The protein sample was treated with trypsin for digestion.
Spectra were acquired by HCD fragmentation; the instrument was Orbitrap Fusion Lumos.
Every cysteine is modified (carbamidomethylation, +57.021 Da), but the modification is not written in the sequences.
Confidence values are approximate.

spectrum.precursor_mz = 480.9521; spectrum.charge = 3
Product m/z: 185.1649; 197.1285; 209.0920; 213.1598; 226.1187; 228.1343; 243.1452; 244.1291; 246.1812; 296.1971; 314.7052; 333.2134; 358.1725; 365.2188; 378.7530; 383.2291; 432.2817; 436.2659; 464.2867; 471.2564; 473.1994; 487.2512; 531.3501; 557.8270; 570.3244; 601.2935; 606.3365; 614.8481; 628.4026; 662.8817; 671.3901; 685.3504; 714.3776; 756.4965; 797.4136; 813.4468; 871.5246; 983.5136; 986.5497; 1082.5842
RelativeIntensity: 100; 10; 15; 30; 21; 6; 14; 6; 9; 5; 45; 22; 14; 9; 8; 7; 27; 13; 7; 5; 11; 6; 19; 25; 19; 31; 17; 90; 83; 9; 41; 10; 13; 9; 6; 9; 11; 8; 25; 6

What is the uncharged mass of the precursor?
(m/z − 1.00728) × 3 = 1439.834 Da.

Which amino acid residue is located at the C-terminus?
K (lysine).

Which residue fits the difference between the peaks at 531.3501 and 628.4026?
The interval measures 97.0525 and matches proline (P), residue mass 97.0528.

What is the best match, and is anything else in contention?
VINKDDKPVVSVK
Certainty: 99%

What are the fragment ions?
185.1649: a2
614.8481: y11 2+
628.4026: y6
314.7052: y6 2+
671.3901: y12 2+
213.1598: b2
432.2817: y4
986.5497: y9
557.8270: y10 2+
333.2134: y3
570.3244: b5
531.3501: y5
606.3365: y11-NH3 2+
243.1452: internal NK
358.1725: internal NKD
436.2659: y8 2+
871.5246: y8
473.1994: internal NKDD
685.3504: b6
197.1285: internal PV
813.4468: b7
246.1812: y2
662.8817: y12-NH3 2+
756.4965: y7
378.7530: y7 2+
383.2291: internal PVVS
244.1291: internal KD
228.1343: internal IN
487.2512: internal KDDK
296.1971: internal PVV
471.2564: internal INKD